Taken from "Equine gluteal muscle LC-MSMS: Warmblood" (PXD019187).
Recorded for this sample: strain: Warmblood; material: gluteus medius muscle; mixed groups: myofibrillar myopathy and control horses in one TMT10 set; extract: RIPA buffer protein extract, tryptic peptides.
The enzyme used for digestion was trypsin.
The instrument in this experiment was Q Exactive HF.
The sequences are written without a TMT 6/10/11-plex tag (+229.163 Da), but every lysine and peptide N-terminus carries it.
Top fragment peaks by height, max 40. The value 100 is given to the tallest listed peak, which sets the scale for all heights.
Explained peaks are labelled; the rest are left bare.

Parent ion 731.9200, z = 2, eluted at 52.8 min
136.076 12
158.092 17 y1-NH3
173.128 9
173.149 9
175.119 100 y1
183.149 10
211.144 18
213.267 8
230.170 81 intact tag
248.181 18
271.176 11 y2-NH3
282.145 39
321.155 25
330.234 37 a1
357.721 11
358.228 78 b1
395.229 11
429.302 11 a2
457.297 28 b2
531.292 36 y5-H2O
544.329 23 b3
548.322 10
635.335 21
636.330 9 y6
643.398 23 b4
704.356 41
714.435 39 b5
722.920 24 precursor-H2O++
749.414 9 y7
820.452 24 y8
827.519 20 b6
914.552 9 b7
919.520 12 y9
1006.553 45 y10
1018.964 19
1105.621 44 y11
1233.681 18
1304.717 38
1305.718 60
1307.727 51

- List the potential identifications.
  QVSVALSSSSIR [very strong]

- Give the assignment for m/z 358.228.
  At m/z 358.228 the ion is b1, which denotes the first residue (Q), charge 1+.

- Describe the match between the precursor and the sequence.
  m/z calculated: 731.9250. Resulting error: -6.8 ppm.

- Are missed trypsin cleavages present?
  None present.